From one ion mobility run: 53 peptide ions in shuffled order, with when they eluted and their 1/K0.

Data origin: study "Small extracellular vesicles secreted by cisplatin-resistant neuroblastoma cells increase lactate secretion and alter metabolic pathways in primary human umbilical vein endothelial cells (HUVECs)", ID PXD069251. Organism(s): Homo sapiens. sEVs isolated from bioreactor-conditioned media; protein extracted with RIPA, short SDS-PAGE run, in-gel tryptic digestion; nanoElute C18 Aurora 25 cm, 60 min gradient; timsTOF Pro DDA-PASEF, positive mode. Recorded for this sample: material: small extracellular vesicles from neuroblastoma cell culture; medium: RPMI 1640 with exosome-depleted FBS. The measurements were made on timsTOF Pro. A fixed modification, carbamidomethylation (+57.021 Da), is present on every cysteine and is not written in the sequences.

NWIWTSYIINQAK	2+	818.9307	48.3	1.071
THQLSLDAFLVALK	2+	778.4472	49.1	1.049
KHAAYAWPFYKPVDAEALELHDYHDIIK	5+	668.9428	39.6	0.910
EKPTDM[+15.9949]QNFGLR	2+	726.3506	16.6	0.964
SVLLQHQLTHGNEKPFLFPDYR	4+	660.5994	33.1	0.936
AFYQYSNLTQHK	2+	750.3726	21.5	1.027
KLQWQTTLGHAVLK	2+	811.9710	27.4	1.082
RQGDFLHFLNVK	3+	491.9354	34.0	0.787
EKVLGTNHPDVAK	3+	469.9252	18.3	0.774
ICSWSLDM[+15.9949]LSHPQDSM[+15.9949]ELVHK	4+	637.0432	32.7	0.848
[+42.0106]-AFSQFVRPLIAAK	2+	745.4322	42.9	1.045
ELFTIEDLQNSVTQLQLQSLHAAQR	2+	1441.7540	54.3	1.385
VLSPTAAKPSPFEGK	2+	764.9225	20.4	1.035
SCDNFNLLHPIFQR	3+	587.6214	39.7	0.859
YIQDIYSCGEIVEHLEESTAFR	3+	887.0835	47.5	0.983
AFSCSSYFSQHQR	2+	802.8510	18.5	1.080
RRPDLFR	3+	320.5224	10.8	0.695
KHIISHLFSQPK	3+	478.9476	13.1	0.835
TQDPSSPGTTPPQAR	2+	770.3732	11.9	0.989
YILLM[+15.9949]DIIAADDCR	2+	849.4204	48.2	1.076
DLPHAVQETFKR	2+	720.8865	23.3	1.009
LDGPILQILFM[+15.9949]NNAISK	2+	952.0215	56.4	1.137
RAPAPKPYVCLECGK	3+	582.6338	16.1	0.794
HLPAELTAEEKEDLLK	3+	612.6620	27.3	0.909
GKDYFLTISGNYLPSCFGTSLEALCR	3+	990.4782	53.1	1.032
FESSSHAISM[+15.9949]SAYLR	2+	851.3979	20.6	1.086
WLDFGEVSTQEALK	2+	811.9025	42.8	1.044
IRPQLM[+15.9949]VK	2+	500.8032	13.6	0.842
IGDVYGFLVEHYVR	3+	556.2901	43.8	0.847
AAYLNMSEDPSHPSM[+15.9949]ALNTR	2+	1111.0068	25.4	1.210
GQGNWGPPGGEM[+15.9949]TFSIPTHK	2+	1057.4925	30.5	1.155
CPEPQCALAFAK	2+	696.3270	28.2	0.995
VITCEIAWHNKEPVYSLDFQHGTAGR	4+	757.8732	32.5	0.971
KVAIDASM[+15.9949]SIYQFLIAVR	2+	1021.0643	52.0	1.184
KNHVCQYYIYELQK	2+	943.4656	22.5	1.116
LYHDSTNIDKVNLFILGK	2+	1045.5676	38.1	1.238
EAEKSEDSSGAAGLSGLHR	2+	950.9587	13.2	1.107
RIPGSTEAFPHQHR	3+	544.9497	10.7	0.853
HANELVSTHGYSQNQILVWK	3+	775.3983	30.4	0.919
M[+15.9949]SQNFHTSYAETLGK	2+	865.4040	18.9	1.077
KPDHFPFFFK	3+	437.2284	33.5	0.787
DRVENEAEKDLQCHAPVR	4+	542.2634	19.7	0.818
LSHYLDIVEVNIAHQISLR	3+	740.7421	44.7	1.020
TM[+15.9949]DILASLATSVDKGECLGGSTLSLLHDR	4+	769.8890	51.6	1.058
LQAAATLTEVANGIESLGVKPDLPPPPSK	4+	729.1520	52.5	0.994
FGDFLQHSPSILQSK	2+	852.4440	35.6	1.101
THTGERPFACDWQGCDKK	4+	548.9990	13.6	0.841
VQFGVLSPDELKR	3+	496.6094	32.5	0.787
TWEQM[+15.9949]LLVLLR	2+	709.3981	57.3	0.966
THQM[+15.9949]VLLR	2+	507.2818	11.3	0.864
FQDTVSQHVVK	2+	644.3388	15.1	0.959
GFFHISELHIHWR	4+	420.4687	35.8	0.725
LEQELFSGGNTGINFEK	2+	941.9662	37.8	1.130